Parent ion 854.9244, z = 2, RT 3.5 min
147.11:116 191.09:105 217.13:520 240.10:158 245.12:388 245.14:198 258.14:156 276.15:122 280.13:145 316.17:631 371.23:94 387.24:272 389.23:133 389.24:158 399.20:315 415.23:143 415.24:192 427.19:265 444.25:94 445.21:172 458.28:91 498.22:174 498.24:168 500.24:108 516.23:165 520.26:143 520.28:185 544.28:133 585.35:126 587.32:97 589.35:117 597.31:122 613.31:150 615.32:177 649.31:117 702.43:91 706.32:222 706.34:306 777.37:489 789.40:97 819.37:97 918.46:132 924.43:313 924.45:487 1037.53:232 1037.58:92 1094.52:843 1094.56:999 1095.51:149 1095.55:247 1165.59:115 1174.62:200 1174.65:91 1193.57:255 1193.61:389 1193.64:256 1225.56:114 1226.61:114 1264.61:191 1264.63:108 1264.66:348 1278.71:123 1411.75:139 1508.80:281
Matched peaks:
147.11,y1
276.15,y2
389.24,y3
520.28,y4
649.31,y5
706.34,y6
777.37,y7
924.45,y8
1037.53,y9
1094.56,y10
1193.64,y11
597.31,y11++
1264.66,y12
1411.75,y13
1508.80,y14
445.21,b4
615.32,b6
258.14,y2-H2O
371.23,y3-H2O
280.13,b3-H2O
498.24,b5-H2O
587.32,a6
316.17,internal APF
Proposed peptide: EAPFAVGLFAGEMLEK
Confidence in the match: very high, 99%
Alternative assignments: none
Modifications: none
Theoretical neutral mass: 1707.8542 Da
Share of listed intensity explained: 43%
Backbone bonds with an ion: 14 of 15
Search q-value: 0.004
Order not shown by the fragments: E1-A2

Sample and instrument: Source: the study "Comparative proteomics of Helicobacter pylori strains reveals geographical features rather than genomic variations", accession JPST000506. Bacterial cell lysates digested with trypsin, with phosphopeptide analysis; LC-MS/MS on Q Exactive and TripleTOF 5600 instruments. Sample conditions: organism: Helicobacter pylori. Proteins were subjected to digestion with trypsin.